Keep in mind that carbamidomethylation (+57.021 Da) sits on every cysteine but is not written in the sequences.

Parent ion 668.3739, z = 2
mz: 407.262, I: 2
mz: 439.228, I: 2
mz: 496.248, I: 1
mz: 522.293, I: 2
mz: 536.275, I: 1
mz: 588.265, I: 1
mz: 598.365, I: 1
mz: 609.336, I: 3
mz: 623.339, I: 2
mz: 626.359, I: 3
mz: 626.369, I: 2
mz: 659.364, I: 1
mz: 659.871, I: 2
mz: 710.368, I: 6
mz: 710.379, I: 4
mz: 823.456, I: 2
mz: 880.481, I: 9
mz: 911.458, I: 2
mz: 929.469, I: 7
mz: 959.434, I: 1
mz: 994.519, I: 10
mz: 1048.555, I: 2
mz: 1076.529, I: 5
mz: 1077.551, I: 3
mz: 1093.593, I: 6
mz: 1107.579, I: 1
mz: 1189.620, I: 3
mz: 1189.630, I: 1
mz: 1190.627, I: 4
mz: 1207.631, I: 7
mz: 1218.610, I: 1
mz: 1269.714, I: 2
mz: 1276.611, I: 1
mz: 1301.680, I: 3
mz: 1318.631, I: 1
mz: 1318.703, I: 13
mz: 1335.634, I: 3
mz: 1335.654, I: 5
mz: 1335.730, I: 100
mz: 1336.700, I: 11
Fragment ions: 407.262 = y3+; 522.293 = y4+; 623.339 = y5+; 710.368 = y6+; 823.456 = y7+; 880.481 = y8+; 994.519 = y9+; 1093.593 = y10+; 1207.631 = y11+; 626.359 = b6+; 929.469 = b9+; 1076.529 = b10+; 1189.620 = b11+; 1190.627 = y11-NH3+; 439.228 = b4-NH3+; 496.248 = b5-NH3+; 609.336 = b6-NH3+; 911.458 = b9-H2O+; 598.365 = a6+; 659.364 = p-H2O++; 1335.730 = p+; 659.871 = p-H2O++ isotope
Proposed peptide: KNVNGISTDFIK, probability 99%
Modifications: none | Calculated monoisotopic mass: 1334.7194 Da | Mass error: +10.3 ppm | Share of listed intensity explained: 76% | Bonds covered: 11 of 11 | From protein: Outer membrane lipoprotein carrier protein LolA (D1631_10595, A0A3M7LB71) | Location: 135-146 | Organism: Chryseobacterium nematophagum | Precursor neutral mass: 1334.733 Da | Residues whose order the peaks leave open: none

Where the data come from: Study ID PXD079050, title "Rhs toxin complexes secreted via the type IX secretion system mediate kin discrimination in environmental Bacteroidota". Sample organism: Chryseobacterium nematophagum. Conditions of this sample: material: culture supernatant (secreted proteins); time: overnight culture; extract: TCA precipitation. Enzyme: trypsin. The instrument in this experiment was timsTOF HT.